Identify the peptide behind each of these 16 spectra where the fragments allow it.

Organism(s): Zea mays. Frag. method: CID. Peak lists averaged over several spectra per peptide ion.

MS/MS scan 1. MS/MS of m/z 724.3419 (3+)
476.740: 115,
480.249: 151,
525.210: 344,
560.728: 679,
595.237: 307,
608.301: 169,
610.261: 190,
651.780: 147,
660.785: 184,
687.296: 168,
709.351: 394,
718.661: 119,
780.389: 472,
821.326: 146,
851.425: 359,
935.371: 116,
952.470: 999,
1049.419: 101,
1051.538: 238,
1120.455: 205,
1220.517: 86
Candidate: DHVNEPENNAVTAATQFGTR - secure, 99%
Modifications: none
Chemical formula: C90H139N29O34
Backbone bonds with an ion: 11 of 19
Interpreted peaks:
ion	m/z
y4	480.25
y5	608.30
y6	709.35
y7	780.39
y8	851.43
y9	952.47
y9 2+	476.74
y10	1051.54
b5	595.24
b7	821.33
b8	935.37
b9	1049.42
b9 2+	525.21
b10	1120.46
b10 2+	560.73
b11 2+	610.26
b12 2+	660.79
b12-H2O 2+	651.78
b13-H2O 2+	687.30
prec-NH3 3+	718.66

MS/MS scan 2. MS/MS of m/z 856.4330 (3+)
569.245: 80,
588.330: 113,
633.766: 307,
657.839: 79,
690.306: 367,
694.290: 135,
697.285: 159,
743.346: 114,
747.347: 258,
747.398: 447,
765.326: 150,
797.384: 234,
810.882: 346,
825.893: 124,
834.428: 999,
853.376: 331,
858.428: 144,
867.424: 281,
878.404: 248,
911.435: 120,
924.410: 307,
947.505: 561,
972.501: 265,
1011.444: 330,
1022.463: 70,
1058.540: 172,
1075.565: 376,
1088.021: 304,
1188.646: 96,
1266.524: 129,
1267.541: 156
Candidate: DHIPAC[Carbamidomethyl]AISGDELLQISGDMVVVK - probable, 90%
Modifications: carbamidomethylation on C6
Chemical formula: C110H183N29O37S2
Backbone bonds with an ion: 11 of 23
Interpreted peaks:
ion	m/z
y7	747.40
y8	834.43
y9	947.51
y10	1075.57
y11	1188.65
b6	694.29
b7	765.33
b8	878.40
b10	1022.46
b11 2+	569.25
b12	1266.52
b12 2+	633.77
b13 2+	690.31
b15 2+	810.88
b16 2+	867.42
y10-NH3	1058.54
b12 iso1	1267.54

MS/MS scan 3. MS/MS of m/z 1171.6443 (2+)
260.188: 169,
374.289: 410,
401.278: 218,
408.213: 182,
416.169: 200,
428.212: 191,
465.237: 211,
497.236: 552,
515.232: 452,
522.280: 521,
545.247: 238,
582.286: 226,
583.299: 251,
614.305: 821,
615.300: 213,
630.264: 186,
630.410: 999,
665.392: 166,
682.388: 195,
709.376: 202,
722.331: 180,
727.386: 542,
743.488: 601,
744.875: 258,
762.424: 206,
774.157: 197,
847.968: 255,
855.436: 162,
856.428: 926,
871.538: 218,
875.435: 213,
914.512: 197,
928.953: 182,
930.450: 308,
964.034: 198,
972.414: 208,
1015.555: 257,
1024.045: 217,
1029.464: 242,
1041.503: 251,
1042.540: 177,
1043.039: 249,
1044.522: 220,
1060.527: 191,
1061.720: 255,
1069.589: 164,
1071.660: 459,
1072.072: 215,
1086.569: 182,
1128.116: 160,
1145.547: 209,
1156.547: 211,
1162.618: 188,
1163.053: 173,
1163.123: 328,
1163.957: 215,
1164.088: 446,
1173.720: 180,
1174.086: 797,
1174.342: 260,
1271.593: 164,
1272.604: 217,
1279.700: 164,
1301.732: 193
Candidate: AGATDVVLENAETSLQLGSILLK - secure, 99%
Modifications: none
Chemical formula: C102H176N26O36
Backbone bonds with an ion: 12 of 22
Interpreted peaks:
ion	m/z
y2	260.19
y6	630.41
y7	743.49
y8	871.54
y10	1071.66
y12	1301.73
y17 2+	914.51
y18 2+	964.03
y20 2+	1072.07
b5	416.17
b6	515.23
b7	614.31
b8	727.39
b9	856.43
b11	1041.50
b13	1271.59
b6-H2O	497.24
b8-H2O	709.38
prec-H2O 2+	1162.62
prec-NH3 2+	1163.12
int(LENA)	428.21
b7 iso1	615.30
b13 iso1	1272.60

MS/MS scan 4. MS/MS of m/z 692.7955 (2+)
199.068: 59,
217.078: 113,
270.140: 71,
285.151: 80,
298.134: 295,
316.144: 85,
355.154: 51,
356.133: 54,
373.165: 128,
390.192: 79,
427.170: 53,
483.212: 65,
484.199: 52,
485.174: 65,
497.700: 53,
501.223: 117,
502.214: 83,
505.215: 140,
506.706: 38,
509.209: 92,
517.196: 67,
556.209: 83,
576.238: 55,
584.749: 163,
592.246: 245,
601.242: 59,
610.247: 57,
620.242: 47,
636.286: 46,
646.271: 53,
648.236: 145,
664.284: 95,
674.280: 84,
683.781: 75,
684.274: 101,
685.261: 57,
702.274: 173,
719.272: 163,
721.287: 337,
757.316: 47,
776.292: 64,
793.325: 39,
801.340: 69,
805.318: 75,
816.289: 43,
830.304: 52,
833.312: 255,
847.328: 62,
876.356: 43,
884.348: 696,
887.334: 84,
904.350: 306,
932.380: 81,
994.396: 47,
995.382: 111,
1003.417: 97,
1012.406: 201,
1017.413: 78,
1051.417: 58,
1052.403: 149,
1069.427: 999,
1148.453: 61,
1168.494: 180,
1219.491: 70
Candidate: DTVGQYESHMAF - secure, 99%
Modifications: none
Chemical formula: C60H85N15O21S
Backbone bonds with an ion: 10 of 11
Protein's organism: Zea mays
Interpreted peaks:
ion	m/z
y4	505.22
y5	592.25
y6	721.29
y7	884.35
y8	1012.41
y8 2+	506.71
y9	1069.43
y10	1168.49
y10 2+	584.75
b2	217.08
b3	316.14
b4	373.17
b5	501.22
b6	664.28
b7	793.33
b9	1017.41
b9 2+	509.21
b10	1148.45
b11	1219.49
b11 2+	610.25
y8-H2O	994.40
y8-NH3	995.38
y8-H2O 2+	497.70
y9-H2O	1051.42
y9-NH3	1052.40
y10-NH3 2+	576.24
b2-H2O	199.07
b3-H2O	298.13
b4-H2O	355.15
b5-H2O	483.21
b5-NH3	484.20
b6-H2O	646.27
b7-NH3	776.29
b11-H2O 2+	601.24
a6	636.29
prec-H2O 2+	683.78
prec-NH3 2+	684.27
int(VGQ)	285.15
int(SHM)	356.13
int(SHMA)	427.17
int(ESHM)	485.17
int(YESH)	517.20

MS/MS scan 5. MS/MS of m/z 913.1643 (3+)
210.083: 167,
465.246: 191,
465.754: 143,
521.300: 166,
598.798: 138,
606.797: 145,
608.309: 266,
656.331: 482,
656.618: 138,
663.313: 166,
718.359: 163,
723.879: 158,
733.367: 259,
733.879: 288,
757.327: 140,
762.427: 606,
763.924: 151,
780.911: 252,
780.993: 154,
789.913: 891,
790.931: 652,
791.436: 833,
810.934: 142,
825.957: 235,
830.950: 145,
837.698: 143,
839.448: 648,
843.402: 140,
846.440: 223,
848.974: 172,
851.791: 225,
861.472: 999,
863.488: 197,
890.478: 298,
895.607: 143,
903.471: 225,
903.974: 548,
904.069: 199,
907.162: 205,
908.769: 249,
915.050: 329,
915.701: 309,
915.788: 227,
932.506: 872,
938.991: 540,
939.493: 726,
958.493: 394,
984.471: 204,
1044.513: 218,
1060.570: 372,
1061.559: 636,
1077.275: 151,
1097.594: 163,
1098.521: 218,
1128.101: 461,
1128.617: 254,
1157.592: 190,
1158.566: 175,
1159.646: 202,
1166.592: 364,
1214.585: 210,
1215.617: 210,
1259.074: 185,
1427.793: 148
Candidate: ANPSLPHAAVAQGPPGLVQAPNTAAFLK - probable, 90%
Modifications: none
Chemical formula: C124H197N35O35
Backbone bonds with an ion: 10 of 27
Interpreted peaks:
ion	m/z
y8	861.47
y9	932.51
y10	1060.57
y11	1159.65
y15 2+	762.43
y16 2+	790.93
y18 2+	890.48
y23 2+	1128.10
b10	958.49
b12	1157.59
b14 2+	656.33
b16 2+	733.37
b17 2+	789.91
b18 2+	839.45
b19 2+	903.47
b20 2+	938.99
y17-NH3 2+	846.44
b5-H2O	465.25
b13-H2O 2+	598.80
b17-H2O 2+	780.91
prec-H2O 3+	907.16
b16 2+ iso1	733.88
y16 2+ iso1	791.44
b20 2+ iso1	939.49
y23 2+ iso1	1128.62

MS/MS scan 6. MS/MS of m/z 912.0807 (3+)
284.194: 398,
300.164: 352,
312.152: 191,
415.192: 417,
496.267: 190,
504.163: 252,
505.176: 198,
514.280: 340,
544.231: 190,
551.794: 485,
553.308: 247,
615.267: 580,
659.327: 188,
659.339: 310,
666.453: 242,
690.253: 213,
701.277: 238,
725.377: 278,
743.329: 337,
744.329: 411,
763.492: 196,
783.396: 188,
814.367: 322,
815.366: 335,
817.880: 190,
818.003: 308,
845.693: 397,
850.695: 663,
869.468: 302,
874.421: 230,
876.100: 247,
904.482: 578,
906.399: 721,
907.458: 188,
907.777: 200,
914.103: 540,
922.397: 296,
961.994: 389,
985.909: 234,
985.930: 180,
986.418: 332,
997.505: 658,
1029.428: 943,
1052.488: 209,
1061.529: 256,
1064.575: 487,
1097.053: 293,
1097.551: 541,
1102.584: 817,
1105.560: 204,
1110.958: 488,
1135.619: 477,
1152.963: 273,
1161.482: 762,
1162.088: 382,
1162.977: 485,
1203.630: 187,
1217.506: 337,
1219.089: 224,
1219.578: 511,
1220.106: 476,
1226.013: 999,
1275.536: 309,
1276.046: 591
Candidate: ALVETYSQDSEHFFC[Carbamidomethyl]HFASSMIK - probable, 90%
Modifications: carbamidomethylation on C15
Chemical formula: C122H176N30O38S2
Backbone bonds with an ion: 7 of 22
Interpreted peaks:
ion	m/z
y7	783.40
y16 2+	985.93
y17 2+	1029.43
y18 2+	1110.96
y19 2+	1161.48
y20 2+	1226.01
y21 2+	1275.54
y21 3+	850.70
b3	284.19
b5	514.28
y19-NH3 2+	1152.96
y20-NH3 2+	1217.51
b5-H2O	496.27
b6-H2O	659.34
b8-H2O	874.42
prec-NH3 3+	906.40
y16 2+ iso1	986.42
y21 2+ iso1	1276.05

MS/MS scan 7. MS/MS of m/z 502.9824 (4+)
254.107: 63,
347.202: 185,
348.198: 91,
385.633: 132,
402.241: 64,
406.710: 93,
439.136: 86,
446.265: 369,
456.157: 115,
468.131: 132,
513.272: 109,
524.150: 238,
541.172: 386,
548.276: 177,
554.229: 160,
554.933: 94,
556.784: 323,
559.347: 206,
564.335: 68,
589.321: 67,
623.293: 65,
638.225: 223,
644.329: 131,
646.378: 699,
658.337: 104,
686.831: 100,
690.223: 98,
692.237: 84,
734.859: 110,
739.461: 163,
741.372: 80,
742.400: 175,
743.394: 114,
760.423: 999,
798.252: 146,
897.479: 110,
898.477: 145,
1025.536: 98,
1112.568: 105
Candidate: C[Carbamidomethyl]ADHGPC[Carbamidomethyl]VSGAHNSIVTAR - secure, 99%
Modifications: carbamidomethylation on C1 and carbamidomethylation on C7
Chemical formula: C80H129N29O28S2
Backbone bonds with an ion: 12 of 18
Interpreted peaks:
ion	m/z
y3	347.20
y4	446.27
y5	559.35
y6	646.38
y7	760.42
y8	897.48
y10	1025.54
y10 2+	513.27
y11	1112.57
y11 2+	556.78
y14 2+	734.86
y16 3+	554.93
b5	541.17
b6	638.23
b7	798.25
y7-H2O	742.40
y7-NH3	743.39
y11-NH3 2+	548.28

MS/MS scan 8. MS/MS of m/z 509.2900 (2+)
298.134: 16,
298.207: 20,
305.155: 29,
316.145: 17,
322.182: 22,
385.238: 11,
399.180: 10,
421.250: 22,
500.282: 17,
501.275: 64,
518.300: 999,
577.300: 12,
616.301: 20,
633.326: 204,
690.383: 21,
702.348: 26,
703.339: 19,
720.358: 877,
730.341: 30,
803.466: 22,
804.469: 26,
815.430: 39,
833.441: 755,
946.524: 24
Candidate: ALLSDPVFR - secure, 99%
Modifications: none
Chemical formula: C47H76N12O13
Backbone bonds with an ion: 7 of 8
Protein's organism: Zea mays
Interpreted peaks:
ion	m/z
y2	322.18
y3	421.25
y4	518.30
y5	633.33
y6	720.36
y7	833.44
y8	946.52
b3	298.21
b4	385.24
y2-NH3	305.16
y4-NH3	501.28
y5-NH3	616.30
y6-H2O	702.35
y6-NH3	703.34
y7-H2O	815.43
int(LSD-H2O)	298.13
int(LSD)	316.15
int(SDPV)	399.18

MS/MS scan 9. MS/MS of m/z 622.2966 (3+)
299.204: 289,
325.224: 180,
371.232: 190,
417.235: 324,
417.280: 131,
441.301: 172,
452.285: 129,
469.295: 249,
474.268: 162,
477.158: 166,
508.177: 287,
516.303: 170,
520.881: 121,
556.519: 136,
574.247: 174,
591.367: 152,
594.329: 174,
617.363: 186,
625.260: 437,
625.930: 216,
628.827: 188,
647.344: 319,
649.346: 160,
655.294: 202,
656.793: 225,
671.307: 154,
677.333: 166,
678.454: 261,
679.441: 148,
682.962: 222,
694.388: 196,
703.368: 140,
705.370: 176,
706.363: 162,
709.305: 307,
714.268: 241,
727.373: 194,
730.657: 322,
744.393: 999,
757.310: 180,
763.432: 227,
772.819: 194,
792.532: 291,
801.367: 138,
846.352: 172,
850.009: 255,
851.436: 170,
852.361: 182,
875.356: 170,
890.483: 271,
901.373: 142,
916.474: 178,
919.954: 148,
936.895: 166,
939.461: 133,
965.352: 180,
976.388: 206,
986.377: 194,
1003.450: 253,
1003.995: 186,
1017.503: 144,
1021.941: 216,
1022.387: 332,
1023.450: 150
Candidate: AADDFEPFEVPEFPVR - probable, 90%
Modifications: none
Chemical formula: C87H121N19O27
Backbone bonds with an ion: 4 of 15
Interpreted peaks:
ion	m/z
y3	371.23
y5	647.34
y6	744.39
b9	1022.39
y6-NH3	727.37
b8-H2O	875.36

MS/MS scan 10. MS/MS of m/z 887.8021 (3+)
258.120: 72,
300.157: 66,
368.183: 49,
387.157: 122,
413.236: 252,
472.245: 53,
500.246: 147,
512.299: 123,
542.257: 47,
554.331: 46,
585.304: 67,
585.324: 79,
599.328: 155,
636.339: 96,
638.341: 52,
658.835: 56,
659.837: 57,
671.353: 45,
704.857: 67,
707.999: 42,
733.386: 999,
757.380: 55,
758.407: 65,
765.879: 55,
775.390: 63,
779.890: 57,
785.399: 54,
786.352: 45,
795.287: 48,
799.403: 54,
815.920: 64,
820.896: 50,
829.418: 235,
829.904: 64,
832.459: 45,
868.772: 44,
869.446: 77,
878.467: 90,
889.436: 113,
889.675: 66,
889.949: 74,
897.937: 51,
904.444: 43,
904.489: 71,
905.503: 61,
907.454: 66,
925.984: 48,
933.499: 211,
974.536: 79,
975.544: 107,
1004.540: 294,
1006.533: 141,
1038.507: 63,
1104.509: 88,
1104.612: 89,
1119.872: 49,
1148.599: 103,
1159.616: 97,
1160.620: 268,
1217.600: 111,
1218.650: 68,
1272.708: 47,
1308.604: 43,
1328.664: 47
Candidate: AVELVSGM[Oxidation]ETALVQNVATVPGQLYR - probable, 90%
Modifications: oxidation on M8
Chemical formula: C116H193N31O38S
Backbone bonds with an ion: 11 of 24
Interpreted peaks:
ion	m/z
y5	636.34
y6	733.39
y7	832.46
y8	933.50
y9	1004.54
b3	300.16
b4	413.24
b5	512.30
b6	599.33
b11	1104.51
b12	1217.60
y12-NH3	1328.66
b7-H2O	638.34

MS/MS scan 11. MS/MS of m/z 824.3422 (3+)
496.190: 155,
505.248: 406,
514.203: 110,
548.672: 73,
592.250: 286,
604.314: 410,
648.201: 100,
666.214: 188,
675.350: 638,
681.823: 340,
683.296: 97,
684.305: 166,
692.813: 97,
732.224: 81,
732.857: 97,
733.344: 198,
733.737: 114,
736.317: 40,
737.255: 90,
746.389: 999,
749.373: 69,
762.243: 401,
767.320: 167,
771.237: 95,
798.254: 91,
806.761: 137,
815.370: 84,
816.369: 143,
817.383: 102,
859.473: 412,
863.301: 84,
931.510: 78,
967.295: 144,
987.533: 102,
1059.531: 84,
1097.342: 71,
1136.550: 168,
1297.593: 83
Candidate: C[Carbamidomethyl]MASSEADDEADDSGALAAVGC[Carbamidomethyl]LR - probable, 90%
Modifications: carbamidomethylation on C1 and carbamidomethylation on C22
Chemical formula: C95H155N29O42S3
Backbone bonds with an ion: 9 of 23
Interpreted peaks:
ion	m/z
y4	505.25
y5	604.31
y6	675.35
y7	746.39
y8	859.47
y10	987.53
b6	666.21
b7	737.26
b9	967.30
b6-H2O	648.20

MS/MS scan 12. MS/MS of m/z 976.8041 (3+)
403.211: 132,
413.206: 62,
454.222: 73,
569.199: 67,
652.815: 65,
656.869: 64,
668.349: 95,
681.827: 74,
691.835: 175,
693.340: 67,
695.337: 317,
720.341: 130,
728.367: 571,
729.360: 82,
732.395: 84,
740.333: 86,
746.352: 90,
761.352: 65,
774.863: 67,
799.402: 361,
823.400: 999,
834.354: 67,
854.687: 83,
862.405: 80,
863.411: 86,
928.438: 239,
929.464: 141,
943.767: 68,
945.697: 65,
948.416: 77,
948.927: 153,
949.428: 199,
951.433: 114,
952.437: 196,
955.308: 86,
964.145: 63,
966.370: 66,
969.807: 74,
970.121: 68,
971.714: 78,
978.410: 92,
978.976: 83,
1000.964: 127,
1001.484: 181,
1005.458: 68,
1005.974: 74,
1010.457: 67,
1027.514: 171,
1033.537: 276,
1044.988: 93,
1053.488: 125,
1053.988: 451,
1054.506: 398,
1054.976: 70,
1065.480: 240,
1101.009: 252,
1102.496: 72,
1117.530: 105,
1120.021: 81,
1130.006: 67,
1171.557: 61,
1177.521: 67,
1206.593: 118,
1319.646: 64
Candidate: AHNTSALQPIN[Deamidated]GPMGGPQEVEAPLDPMR - favoured, 75% / AHNTSALQPINGPMGGPQ[Deamidated]EVEAPLDPMR - outside chance, 15%
Interpreted peaks under the best match:
ion	m/z
y3	403.21
y6	728.37
y7	799.40
y8	928.44
y9	1027.51
y16 2+	862.41
y18 2+	948.42
y20 2+	1053.49
y21 2+	1117.53
b7	695.34
b8	823.40
b10	1033.54
b19 2+	951.43
b20 2+	1000.96
b21 2+	1065.48
b22 2+	1101.01
y20-NH3 2+	1044.99
int(QPIN[Deamidated])	454.22
y6 iso1	729.36
y18 2+ iso1	948.93
y18 2+ iso2	949.43

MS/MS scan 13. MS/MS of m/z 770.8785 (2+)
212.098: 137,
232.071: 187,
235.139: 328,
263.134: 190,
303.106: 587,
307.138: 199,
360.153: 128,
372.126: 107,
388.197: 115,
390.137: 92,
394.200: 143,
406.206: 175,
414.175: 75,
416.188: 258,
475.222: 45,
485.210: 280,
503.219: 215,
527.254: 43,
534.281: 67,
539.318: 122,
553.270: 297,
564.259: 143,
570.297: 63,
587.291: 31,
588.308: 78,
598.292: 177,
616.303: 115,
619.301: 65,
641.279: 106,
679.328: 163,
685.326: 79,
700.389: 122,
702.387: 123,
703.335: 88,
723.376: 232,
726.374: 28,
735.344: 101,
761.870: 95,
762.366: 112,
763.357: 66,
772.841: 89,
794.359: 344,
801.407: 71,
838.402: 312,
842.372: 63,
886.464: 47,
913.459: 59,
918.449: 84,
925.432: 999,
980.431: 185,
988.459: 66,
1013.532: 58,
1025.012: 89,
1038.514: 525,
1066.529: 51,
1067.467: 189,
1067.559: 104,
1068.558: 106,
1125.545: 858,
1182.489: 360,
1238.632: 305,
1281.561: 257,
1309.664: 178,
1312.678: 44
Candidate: AC[Carbamidomethyl]ALSISDGLFVC[Carbamidomethyl]K - secure, 99%
Modifications: carbamidomethylation on C2 and carbamidomethylation on C13
Chemical formula: C66H109N17O21S2
Backbone bonds with an ion: 11 of 13
Interpreted peaks:
ion	m/z
y2	307.14
y3	406.21
y4	553.27
y6	723.38
y7	838.40
y8	925.43
y9	1038.51
y10	1125.55
y11	1238.63
y12	1309.66
y13 2+	735.34
b2	232.07
b3	303.11
b4	416.19
b5	503.22
b6	616.30
b7	703.34
b10	988.46
y3-H2O	388.20
b5-H2O	485.21
b6-H2O	598.29
b7-H2O	685.33
a5	475.22
a6	588.31
prec-H2O 2+	761.87
prec-H2O 2+ iso1	762.37

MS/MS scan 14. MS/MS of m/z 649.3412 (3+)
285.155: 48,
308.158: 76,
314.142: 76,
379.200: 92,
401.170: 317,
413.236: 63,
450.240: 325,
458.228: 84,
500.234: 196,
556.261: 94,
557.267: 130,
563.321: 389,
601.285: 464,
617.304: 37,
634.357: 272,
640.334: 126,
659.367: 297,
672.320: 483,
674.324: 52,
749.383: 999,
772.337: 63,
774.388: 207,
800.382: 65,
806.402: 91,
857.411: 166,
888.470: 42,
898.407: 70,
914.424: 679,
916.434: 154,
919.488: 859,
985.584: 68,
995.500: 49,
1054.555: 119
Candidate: AVHAALADLGLGGQATVSSAH - secure, 99%
Modifications: none
Chemical formula: C83H136N26O28
Backbone bonds with an ion: 14 of 20
Interpreted peaks:
ion	m/z
y3	314.14
y4	401.17
y5	500.23
y6	601.29
y7	672.32
y8	800.38
y9	857.41
y10	914.42
b4	379.20
b5	450.24
b6	563.32
b7	634.36
b8	749.38
b10	919.49
int(GLGG)	285.16
int(LADL)	413.24

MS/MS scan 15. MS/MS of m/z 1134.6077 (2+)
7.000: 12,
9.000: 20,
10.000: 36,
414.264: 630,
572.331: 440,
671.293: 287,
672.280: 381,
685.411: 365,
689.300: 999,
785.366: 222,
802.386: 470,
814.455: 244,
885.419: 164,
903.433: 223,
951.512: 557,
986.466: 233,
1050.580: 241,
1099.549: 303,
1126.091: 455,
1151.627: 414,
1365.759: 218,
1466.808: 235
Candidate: ATSESNVITTITVHELGTPGLK - probable, 90%
Modifications: none
Chemical formula: C98H166N26O35
Backbone bonds with an ion: 10 of 21
Interpreted peaks:
ion	m/z
y4	414.26
y6	572.33
y7	685.41
y8	814.46
y9	951.51
y10	1050.58
y11	1151.63
y13	1365.76
y14	1466.81
b7	689.30
b8	802.39
b9	903.43
b7-H2O	671.29
b7-NH3	672.28
b8-NH3	785.37
b9-H2O	885.42
b10-H2O	986.47
b11-H2O	1099.55
prec-NH3 2+	1126.09

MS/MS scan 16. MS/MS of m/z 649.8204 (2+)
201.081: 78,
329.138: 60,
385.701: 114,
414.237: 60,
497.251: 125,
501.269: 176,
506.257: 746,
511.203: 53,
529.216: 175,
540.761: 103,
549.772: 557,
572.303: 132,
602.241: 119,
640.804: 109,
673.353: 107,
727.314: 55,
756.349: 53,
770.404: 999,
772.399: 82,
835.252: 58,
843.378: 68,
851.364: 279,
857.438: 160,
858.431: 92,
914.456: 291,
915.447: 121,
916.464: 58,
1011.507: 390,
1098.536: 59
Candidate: AESPGSPTASAPAR - secure, 99%
Modifications: none
Chemical formula: C53H87N17O21
Backbone bonds with an ion: 9 of 13
Interpreted peaks:
ion	m/z
y4	414.24
y5	501.27
y6	572.30
y7	673.35
y8	770.40
y8 2+	385.70
y9	857.44
y10	914.46
y11	1011.51
y11 2+	506.26
y12	1098.54
y12 2+	549.77
b2	201.08
b6	529.22
b8	727.31
y11-H2O 2+	497.25
y12-H2O 2+	540.76
b6-H2O	511.20
prec-H2O 2+	640.80
int(SPGS)	329.14
y9 iso1	858.43
y10 iso1	915.45
y10 iso2	916.46